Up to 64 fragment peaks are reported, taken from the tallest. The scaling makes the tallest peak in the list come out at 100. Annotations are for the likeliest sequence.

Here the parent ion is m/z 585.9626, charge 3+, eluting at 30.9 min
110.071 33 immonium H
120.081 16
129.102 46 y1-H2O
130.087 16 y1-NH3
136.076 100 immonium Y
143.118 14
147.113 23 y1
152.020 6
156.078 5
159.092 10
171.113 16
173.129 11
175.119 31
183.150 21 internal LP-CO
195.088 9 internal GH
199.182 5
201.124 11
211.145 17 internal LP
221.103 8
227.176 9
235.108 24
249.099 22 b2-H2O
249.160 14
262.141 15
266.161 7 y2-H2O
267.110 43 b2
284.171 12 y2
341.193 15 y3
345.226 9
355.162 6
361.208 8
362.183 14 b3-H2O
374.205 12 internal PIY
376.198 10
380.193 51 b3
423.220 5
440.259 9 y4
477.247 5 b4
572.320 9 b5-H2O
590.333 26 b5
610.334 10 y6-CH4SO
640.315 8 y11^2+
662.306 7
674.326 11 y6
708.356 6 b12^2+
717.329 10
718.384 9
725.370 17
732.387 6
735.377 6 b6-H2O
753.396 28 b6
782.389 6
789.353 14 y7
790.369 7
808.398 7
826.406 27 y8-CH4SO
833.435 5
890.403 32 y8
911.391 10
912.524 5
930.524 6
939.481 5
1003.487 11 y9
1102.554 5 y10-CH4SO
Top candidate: EHLPIYITDSM(ox)VGHK
ID confidence: firm, 99%
Elemental formula: C78H122N20O24S; Calculated mass: 1754.8662 Da; Mass error: -0.1 ppm; Matched intensity: 66%; Cleavages seen: 12 of 14; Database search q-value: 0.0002; Neutral mass: 1754.866 Da; Order taken from the database: E1-H2, S10-M11

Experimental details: Digest: trypsin. Fragment ions were generated by HCD.